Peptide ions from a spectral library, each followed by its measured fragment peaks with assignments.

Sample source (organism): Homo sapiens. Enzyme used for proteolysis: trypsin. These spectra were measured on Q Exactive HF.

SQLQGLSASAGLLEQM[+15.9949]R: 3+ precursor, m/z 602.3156
pic 110.071 intensité 880
pic 120.081 intensité 1447
pic 129.102 intensité 1993
pic 131.082 intensité 1334 (SA-CO internal)
pic 136.076 intensité 1357
pic 143.118 intensité 3362 (GL-CO internal)
pic 147.113 intensité 1339
pic 159.077 intensité 1370 (SA internal)
pic 171.113 intensité 1796 (GL internal)
pic 175.119 intensité 2917 (y1)
pic 181.061 intensité 1724
pic 197.129 intensité 957
pic 199.071 intensité 917 (b2-NH3)
pic 199.181 intensité 1003
pic 201.124 intensité 831 (LS internal)
pic 214.155 intensité 808 (QL-CO internal)
pic 215.139 intensité 962
pic 216.098 intensité 10000 (b2)
pic 226.119 intensité 986
pic 228.099 intensité 1960
pic 242.150 intensité 3027 (QL internal)
pic 248.162 intensité 847
pic 299.172 intensité 1787 (LQG internal)
pic 311.172 intensité 831 (b3-H2O)
pic 322.155 intensité 1152 (y2)
pic 329.183 intensité 2598 (b3)
pic 346.674 intensité 1367 (y5^2+)
pic 361.245 intensité 1015
pic 386.214 intensité 2664 (y3-CH4SO)
pic 427.724 intensité 928
pic 450.214 intensité 3601 (y3)
pic 457.241 intensité 1137 (b4)
pic 497.243 intensité 1112
pic 514.265 intensité 1085 (b5)
pic 515.259 intensité 7144 (y4-CH4SO)
pic 552.793 intensité 1473
pic 579.257 intensité 9185 (y4)
pic 584.382 intensité 1207
pic 585.370 intensité 1626
pic 604.349 intensité 1282
pic 610.324 intensité 1197 (b6-NH3)
pic 627.347 intensité 1805 (b6)
pic 628.343 intensité 8433 (y5-CH4SO)
pic 692.341 intensité 8921 (y5)
pic 696.368 intensité 1136 (b7-H2O)
pic 714.382 intensité 1011 (b7)
pic 741.430 intensité 1870 (y6-CH4SO)
pic 767.406 intensité 908 (b8-H2O)
pic 785.415 intensité 1047 (b8)
pic 798.449 intensité 6328 (y7-CH4SO)
pic 805.426 intensité 1604 (y6)
pic 849.421 intensité 1007
pic 854.439 intensité 1101 (b9-H2O)
pic 862.447 intensité 4873 (y7)
pic 865.397 intensité 893
pic 869.487 intensité 1858 (y8-CH4SO)
pic 933.488 intensité 1466 (y8)
pic 956.521 intensité 1843 (y9-CH4SO)
pic 978.481 intensité 1247
pic 982.500 intensité 1192 (b11-H2O)
pic 1000.512 intensité 1642 (b11)
pic 1007.529 intensité 873
pic 1020.518 intensité 1583 (y9)
pic 1114.593 intensité 959 (y11-CH4SO)
Certainty: 0.99

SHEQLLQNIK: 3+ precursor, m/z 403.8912
pic 110.071 intensité 1949 (immonium H)
pic 120.081 intensité 10000
pic 127.087 intensité 2056
pic 129.102 intensité 9116 (y1-H2O)
pic 130.087 intensité 1137 (y1-NH3)
pic 136.076 intensité 963
pic 147.113 intensité 1681 (y1)
pic 155.082 intensité 881
pic 157.097 intensité 1823
pic 157.133 intensité 695
pic 173.128 intensité 470
pic 175.119 intensité 2358
pic 177.103 intensité 434
pic 185.165 intensité 494
pic 187.108 intensité 460
pic 200.140 intensité 483
pic 212.104 intensité 430
pic 212.140 intensité 538
pic 219.150 intensité 603
pic 225.099 intensité 1874 (b2)
pic 231.114 intensité 601
pic 257.071 intensité 547
pic 269.107 intensité 589
pic 272.123 intensité 599
pic 276.171 intensité 777
pic 285.135 intensité 503
pic 288.204 intensité 784
pic 294.182 intensité 926
pic 298.187 intensité 472
pic 322.188 intensité 1182
pic 329.194 intensité 1055 (y8^3+)
pic 354.140 intensité 1077 (b3)
pic 371.166 intensité 627
pic 374.240 intensité 428 (y3)
pic 394.692 intensité 995
pic 395.166 intensité 468
pic 431.242 intensité 822
pic 436.224 intensité 1604
pic 437.231 intensité 1633
pic 449.760 intensité 426
pic 457.291 intensité 731
pic 482.200 intensité 1757 (b4)
pic 484.289 intensité 600 (y4-H2O)
pic 485.275 intensité 1123 (y4-NH3)
pic 502.301 intensité 814 (y4)
pic 527.804 intensité 699
pic 533.246 intensité 460
pic 534.250 intensité 737
pic 550.275 intensité 2385
pic 551.277 intensité 3560
pic 561.337 intensité 1231
pic 562.278 intensité 566
pic 578.246 intensité 519
pic 595.290 intensité 1018 (b5)
pic 615.383 intensité 531 (y5)
pic 623.279 intensité 483
pic 650.346 intensité 1155
pic 684.418 intensité 1034
pic 690.339 intensité 571
pic 691.330 intensité 604
pic 706.363 intensité 1251
pic 707.367 intensité 4836
pic 788.377 intensité 1639
pic 898.512 intensité 972
Certainty: 0.99